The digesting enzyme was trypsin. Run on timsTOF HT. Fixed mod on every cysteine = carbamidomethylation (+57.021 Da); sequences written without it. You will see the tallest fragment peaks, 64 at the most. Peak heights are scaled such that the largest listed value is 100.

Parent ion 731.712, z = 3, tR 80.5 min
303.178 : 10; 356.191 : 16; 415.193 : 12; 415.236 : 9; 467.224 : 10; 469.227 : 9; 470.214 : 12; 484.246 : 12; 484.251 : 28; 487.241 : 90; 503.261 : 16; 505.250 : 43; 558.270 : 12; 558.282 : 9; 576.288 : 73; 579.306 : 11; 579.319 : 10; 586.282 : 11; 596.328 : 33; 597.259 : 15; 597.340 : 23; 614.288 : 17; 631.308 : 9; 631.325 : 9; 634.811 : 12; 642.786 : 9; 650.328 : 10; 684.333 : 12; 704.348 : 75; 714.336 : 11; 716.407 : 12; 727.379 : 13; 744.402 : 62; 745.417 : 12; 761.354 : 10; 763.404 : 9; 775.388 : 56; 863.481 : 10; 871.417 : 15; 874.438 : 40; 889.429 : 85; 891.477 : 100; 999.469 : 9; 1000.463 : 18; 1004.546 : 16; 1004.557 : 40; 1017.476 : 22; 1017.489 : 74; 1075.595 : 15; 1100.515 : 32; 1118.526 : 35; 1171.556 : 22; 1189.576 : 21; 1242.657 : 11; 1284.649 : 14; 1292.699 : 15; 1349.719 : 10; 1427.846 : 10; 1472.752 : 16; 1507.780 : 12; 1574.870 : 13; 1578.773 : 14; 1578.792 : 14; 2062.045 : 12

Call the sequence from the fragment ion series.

The precursor ion at m/z 731.712 carries charge 3+, so its neutral mass is 2192.114 Da.

y series, read from the C-terminus, starting from water plus a proton (19.018):
y2 303.178: +284.160 = tentatively Q + R, order unknown
y? 505.250: +202.072 = tentatively A + M, or D + S, order unknown
y? 576.288: +71.038 = A
y? 704.348: +128.060 = Q
y? 775.388: +71.040 = A
y? 889.429: +114.041 = N
y? 1017.489: +128.060 = Q
y? 1118.526: +101.037 = T
y? 1189.576: +71.050 = A
Spacing between the final y ion and MH+: 1003.55 = a gap (residues unknown)

With a proton (1.007) as the starting point, the b ladder from the N-terminus reads:
b? 356.191: +355.184 = a gap (residues unknown)
b? 484.251: +128.060 = Q
b? 597.340: +113.089 = L/I
b? 744.402: +147.062 = F
b? 891.477: +147.075 = F
b? 1004.557: +113.080 = L/I
b? 1075.595: +71.038 = A

Combined: <355.184>QLFFLATQNAQA<202.072><284.160>. These steps give only the mass of each gap. I and L are not distinguished.

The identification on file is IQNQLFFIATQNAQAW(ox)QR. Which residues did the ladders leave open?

355.184: IQN, 355.186 by calculation
202.072: W(ox), 202.074 by calculation
284.160: QR, 284.160 by calculation
Peptide mass: 2192.113 Da (calculated).

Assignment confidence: 0.90
Interpreted peaks:
303.18 → y2+
356.19 → b3+
415.19 → internal-ATQN
467.22 → b4-NH3+
484.25 → b4+
487.24 → y3-H2O+
503.26 → internal-NQLF
505.25 → y3+
558.28 → y4-H2O+
576.29 → y4+
579.32 → b5-H2O+
586.28 → y10-H2O++
597.34 → b5+
704.35 → y5+
716.41 → a6+
727.38 → b6-NH3+
744.40 → b6+
775.39 → y6+
863.48 → a7+
874.44 → b7-NH3+
889.43 → y7+
891.48 → b7+
1000.46 → y8-NH3+
1004.56 → b8+
1017.49 → y8+
1075.60 → b9+
1100.52 → y9-H2O+
1118.53 → y9+
1171.56 → y10-H2O+
1189.58 → y10+
1284.65 → y11-H2O+
1472.75 → b13-NH3+
1578.77 → y13-H2O+
2062.05 → y17-H2O+